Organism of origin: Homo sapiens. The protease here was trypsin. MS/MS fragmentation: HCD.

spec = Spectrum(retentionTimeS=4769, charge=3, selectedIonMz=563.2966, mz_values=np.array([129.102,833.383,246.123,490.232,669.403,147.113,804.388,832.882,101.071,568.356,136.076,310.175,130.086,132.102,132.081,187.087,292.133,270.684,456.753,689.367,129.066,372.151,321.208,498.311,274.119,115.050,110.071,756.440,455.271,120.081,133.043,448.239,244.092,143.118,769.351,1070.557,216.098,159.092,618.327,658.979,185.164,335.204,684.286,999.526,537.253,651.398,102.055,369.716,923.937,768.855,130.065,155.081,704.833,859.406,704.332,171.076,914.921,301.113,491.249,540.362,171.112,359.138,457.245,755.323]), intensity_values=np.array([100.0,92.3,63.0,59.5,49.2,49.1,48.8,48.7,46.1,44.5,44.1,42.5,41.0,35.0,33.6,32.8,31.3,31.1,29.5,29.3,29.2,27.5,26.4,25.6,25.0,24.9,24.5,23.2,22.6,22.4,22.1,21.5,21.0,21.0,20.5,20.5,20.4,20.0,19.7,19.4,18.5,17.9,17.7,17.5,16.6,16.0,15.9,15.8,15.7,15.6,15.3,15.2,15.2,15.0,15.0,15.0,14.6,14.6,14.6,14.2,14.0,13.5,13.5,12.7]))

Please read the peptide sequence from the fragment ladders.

A neutral mass of 1686.868 Da follows from the precursor at m/z 563.2966 with charge 3+.

y ladder, read from the C-terminal end, beginning with water plus a proton (19.018):
y1 132.102: +113.084 = L/I
y2 292.133: +160.031 = C(+57.02)
y4 490.232: +198.099 = a gap (could be P + T, in either order)
y5 618.327: +128.095 = K
y6 689.367: +71.040 = A
y7 804.388: +115.021 = D
Mass difference, last y ion to MH+: 883.49 = a gap (residues unknown)

Starting from a proton (1.007), the b series reads from the N-terminus:
b2 171.112: +170.105 = a gap (could be A + V, or G + L/I, in either order)
b4 455.271: +284.159 = a gap (could be Q + R, in either order)
b5 568.356: +113.085 = L/I
b6 669.403: +101.047 = T
b7 756.440: +87.037 = S
b9 999.526: +243.086 = a gap (could be D + Q, or E + N, or G + W, in either order)
b10 1070.557: +71.031 = A

Given the precursor mass, the b ion at 756.440 and the y ion at 804.388 break bonds that are 128.05 apart: Q

Result: [170.105 Da][284.159 Da]LTSQDAK[198.099 Da]C(+57.02)L, incomplete where a mass is shown. Mass does not tell L from I, so L stands for either.

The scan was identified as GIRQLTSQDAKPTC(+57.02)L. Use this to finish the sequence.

Gap 170.105 -> GI (170.106)
Gap 284.159 -> RQ (284.160)
Gap 198.099 -> PT (198.100)
Peptide mass: 1686.872 Da (calculated).

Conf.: 0.99
Ion assignments: 132.102 [y1]; 292.133 [y2]; 490.232 [y4]; 618.327 [y5]; 689.367 [y6]; 804.388 [y7]; 171.112 [b2]; 455.271 [b4]; 568.356 [b5]; 669.403 [b6]; 335.204 [b6^2]; 756.440 [b7]; 999.526 [b9]; 1070.557 [b10]; 274.119 [y2-18]; 651.398 [b6-18]; 369.716 [b7-18^2]; 143.118 [a2]; 540.362 [a5]; 359.138 [PTC(+57.02) internal]; 101.071 [imm Q]; 133.043 [imm C(cam)]